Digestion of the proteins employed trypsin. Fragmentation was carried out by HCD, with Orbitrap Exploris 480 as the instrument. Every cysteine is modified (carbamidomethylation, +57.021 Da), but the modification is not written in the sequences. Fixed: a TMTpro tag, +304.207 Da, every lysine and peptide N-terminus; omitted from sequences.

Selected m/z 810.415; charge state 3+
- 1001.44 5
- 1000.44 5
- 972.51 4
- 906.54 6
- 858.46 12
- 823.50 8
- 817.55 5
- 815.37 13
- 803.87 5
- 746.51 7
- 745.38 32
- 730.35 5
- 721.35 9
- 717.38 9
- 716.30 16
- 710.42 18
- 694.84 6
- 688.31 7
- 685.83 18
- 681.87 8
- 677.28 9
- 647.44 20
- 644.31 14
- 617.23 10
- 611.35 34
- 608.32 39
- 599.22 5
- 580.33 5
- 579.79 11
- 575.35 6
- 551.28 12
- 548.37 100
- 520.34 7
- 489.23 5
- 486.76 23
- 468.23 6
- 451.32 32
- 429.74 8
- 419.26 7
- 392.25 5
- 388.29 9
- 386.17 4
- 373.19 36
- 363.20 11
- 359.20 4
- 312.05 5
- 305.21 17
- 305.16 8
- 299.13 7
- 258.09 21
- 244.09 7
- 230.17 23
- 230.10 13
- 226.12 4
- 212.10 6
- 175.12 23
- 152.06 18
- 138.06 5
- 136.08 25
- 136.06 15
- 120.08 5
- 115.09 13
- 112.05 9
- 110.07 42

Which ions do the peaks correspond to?
451.32: y1 +K
611.35: y2 +C
710.42: y3 +V
823.50: y4 +L
392.25: b1 +S
608.32: b3 +SE
745.38: b4 +H
373.19: b4++
858.46: b5 +I
429.74: b5++
972.51: b6 +N
486.76: b6++
551.28: b7++ +E
579.79: b8++ +G
644.31: b9++ +E
694.84: b10++ +T
730.35: b11++ +A
803.87: b12++ +M(+15.99)
906.54: y5-CH4SO
685.83: b10-H2O++
721.35: b11-H2O++
580.33: a3
717.38: a4
244.09: internal NE
110.07: imm. H
305.21: cleaved tag

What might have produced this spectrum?
SSEHINEGETAM(+15.99)LVCK (0.99)

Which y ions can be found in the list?
y1, y2, y3 and y4.

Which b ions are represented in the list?
b1, b3, b4, b5, b6, b7, b8, b9, b10, b11 and b12.